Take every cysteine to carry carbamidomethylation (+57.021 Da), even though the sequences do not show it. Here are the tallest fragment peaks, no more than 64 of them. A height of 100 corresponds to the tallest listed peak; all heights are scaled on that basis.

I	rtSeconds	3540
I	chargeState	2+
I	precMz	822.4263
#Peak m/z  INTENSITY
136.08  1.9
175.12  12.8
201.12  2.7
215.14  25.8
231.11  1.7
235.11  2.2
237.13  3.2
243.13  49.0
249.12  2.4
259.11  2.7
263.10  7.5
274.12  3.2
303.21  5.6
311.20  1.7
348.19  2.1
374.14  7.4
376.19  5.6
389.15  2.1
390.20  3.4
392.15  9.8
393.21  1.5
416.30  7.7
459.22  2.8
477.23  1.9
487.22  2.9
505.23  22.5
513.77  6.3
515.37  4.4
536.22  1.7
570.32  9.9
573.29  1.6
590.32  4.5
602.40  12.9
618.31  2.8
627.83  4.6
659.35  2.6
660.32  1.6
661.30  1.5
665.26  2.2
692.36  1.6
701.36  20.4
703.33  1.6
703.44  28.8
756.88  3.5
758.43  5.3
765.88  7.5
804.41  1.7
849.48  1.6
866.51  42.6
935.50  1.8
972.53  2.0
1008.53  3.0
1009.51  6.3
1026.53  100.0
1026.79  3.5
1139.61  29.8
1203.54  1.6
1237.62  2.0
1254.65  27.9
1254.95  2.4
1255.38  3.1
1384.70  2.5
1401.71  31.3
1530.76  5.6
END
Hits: {"IEFDICYTSVLKR": "firm"}
Chemical formula: C74H118N18O22S
Monoisotopic mass: 1642.8389 Da
Matched intensity: 91%
Organism: Mus musculus
Peak labels: 175.12 (y1), 303.21 (y2), 416.30 (y3), 515.37 (y4), 602.40 (y5), 703.44 (y6), 866.51 (y7), 1026.53 (y8), 513.77 (y8^2), 1139.61 (y9), 570.32 (y9^2), 1254.65 (y10), 627.83 (y10^2), 1401.71 (y11), 701.36 (y11^2), 1530.76 (y12), 765.88 (y12^2), 243.13 (b2), 390.20 (b3), 505.23 (b4), 618.31 (b5), 849.48 (y7-NH3), 1008.53 (y8-H2O), 1009.51 (y8-NH3), 1237.62 (y10-NH3), 1384.70 (y11-NH3), 692.36 (y11-H2O^2), 756.88 (y12-H2O^2), 487.22 (b4-H2O), 215.14 (a2), 477.23 (a4), 590.32 (a5), 235.11 (FD-CO internal), 263.10 (FD internal), 274.12 (IC internal), 374.14 (EFD-H2O internal), 376.19 (FDI internal), 389.15 (DIC internal), 392.15 (EFD internal), 536.22 (FDIC internal), 136.08 (imm(Y))

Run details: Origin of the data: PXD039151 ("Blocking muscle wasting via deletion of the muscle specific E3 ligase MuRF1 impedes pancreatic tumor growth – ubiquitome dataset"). The sample was sourced from Mus musculus. Experimental condition: material: tibialis anterior muscle (pooled); extract: diGly (K-ε-GG) ubiquitin remnant peptide enrichment. enzyme=trypsin. Instrument used: Orbitrap Fusion Lumos. Fragmentation used: HCD.